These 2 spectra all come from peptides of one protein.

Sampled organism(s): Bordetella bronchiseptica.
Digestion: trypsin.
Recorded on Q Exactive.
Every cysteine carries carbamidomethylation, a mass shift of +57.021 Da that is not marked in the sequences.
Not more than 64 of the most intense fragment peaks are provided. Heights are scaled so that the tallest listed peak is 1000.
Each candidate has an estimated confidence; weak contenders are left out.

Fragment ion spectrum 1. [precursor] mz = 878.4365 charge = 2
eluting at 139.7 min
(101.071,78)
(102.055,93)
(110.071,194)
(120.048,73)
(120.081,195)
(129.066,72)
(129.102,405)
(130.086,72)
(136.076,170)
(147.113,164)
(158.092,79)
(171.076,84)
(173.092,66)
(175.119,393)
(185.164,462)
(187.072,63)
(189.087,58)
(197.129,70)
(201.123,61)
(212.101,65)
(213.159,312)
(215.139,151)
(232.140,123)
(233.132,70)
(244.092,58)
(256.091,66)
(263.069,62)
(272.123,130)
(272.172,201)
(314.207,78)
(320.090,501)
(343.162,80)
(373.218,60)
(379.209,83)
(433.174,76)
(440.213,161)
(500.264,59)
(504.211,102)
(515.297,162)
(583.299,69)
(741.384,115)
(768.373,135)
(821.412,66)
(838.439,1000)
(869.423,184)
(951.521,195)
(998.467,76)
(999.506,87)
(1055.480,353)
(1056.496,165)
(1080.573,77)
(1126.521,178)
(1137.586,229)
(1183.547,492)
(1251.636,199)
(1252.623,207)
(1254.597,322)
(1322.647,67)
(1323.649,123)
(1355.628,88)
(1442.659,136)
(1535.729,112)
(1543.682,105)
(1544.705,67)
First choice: VITSTAGAGETGQGFFGR
Probability: 99%
Fragment assignments:
- 175.119: y(1)
- 232.140: y(2)
- 379.209: y(3)
- 583.299: y(5)
- 768.373: y(7)
- 869.423: y(8)
- 998.467: y(9)
- 1055.480: y(10)
- 1126.521: y(11)
- 1183.547: y(12)
- 1254.597: y(13)
- 1355.628: y(14)
- 1442.659: y(15)
- 213.159: b(2)
- 314.207: b(3)
- 158.092: y(1)-NH3
- 185.164: a(2)
- 101.071: immonium Q
- 102.055: immonium E
- 120.081: immonium F
Probably mixed in: GDM[+15.9949]LANGELPPEAATPR/2 at m/z 877.92, with y(2) 272.172, b(3) 320.090, y(3) 373.218, b(4) 433.174, b(5) 504.211, y(7) 741.384, y(8) 838.439, y(9) 951.521, y(10) 1080.573, y(11) 1137.586, y(12) 1251.636

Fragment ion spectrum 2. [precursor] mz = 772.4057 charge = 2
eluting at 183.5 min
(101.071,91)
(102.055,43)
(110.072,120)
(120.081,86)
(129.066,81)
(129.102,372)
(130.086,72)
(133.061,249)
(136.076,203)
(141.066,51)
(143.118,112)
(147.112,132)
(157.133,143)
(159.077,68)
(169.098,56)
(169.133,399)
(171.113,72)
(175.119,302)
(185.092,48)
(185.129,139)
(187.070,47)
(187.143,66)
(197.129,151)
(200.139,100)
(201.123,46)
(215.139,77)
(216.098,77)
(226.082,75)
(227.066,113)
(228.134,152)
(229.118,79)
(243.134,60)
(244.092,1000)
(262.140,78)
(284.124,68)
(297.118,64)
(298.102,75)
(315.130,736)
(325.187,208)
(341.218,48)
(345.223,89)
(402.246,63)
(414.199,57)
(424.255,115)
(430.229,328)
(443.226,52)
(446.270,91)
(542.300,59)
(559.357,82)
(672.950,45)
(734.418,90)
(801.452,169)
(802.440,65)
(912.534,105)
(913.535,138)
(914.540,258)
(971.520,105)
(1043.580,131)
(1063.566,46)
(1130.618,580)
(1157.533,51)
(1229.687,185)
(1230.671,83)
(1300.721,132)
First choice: DQAVSELNQLTGIR
Probability: 99%
Fragment assignments:
- 175.119: y(1)
- 345.223: y(3)
- 446.270: y(4)
- 559.357: y(5)
- 801.452: y(7)
- 914.540: y(8)
- 1043.580: y(9)
- 1130.618: y(10)
- 1229.687: y(11)
- 1300.721: y(12)
- 244.092: b(2)
- 315.130: b(3)
- 414.199: b(4)
- 226.082: b(2)-H2O
- 227.066: b(2)-NH3
- 297.118: b(3)-H2O
- 298.102: b(3)-NH3
- 216.098: a(2)
- 141.066: TG-H2O internal
- 143.118: AV-CO internal
- 159.077: TG internal
- 171.113: AV internal
- 187.143: LT-CO internal
- 197.129: LT-H2O internal
- 200.139: LN-CO internal
- 215.139: LT internal
- 228.134: LN internal
- 243.134: EL internal
- 101.071: immonium Q
- 102.055: immonium E

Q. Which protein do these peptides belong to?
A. Flagellar hook-associated protein 1 (flgK, A0ABR4REF5).

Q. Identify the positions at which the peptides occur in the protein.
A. VITSTAGAGETGQGFFGR (38-55), DQAVSELNQLTGIR (201-214).

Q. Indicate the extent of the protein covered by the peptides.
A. Covered residues: 32/548 (6%).